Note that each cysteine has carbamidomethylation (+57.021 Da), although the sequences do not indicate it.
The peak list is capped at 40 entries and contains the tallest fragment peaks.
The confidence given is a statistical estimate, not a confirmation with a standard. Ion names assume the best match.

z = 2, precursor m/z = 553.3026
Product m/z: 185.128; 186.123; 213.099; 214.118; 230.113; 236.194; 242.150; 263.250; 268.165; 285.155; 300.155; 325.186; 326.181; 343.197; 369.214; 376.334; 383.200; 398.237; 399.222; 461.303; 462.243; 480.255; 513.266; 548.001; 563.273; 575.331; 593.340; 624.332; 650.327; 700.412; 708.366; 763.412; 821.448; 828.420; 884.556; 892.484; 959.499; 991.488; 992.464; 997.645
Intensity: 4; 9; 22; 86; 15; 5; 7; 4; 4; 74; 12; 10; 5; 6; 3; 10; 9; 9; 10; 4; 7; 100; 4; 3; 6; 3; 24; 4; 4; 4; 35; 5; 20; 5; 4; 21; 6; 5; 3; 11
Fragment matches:
y(2): 213.099
y(3): 326.181
y(4): 383.200
y(5): 480.255
y(6): 593.340
y(7): 708.366
y(8): 821.448
y(9): 892.484
b(2): 214.118
b(3): 285.155
b(4): 398.237
b(5): 513.266
a(2): 186.123
internal AI: 185.128
internal LPG: 268.165
internal AID: 300.155
internal PGLG: 325.186
internal VAID: 399.222
Call: [+43.0058]-AVAIDLPGLGH
Confidence: 99%
Mods: carbamylation on the N-terminus
Molecular formula: C49H80N14O15
Explained intensity: 79%
Backbone bonds with an ion: 8 of 10
Protein match: Putative protein-lysine deacylase ABHD14B (ABHD14B, Q96IU4)
Position in protein: 64-74
Organism: Homo sapiens
Measured neutral mass: 1104.591 Da
Order not shown by the fragments: A1-V2, G10-H11

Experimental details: The sample material stems from Homo sapiens. Recorded for this sample: strain: BT-474; material: cultured breast cancer cells; extract: full proteome, hydrophilic strong anion exchange fractionation; fraction: 10. The technique used to fragment the peptides was HCD.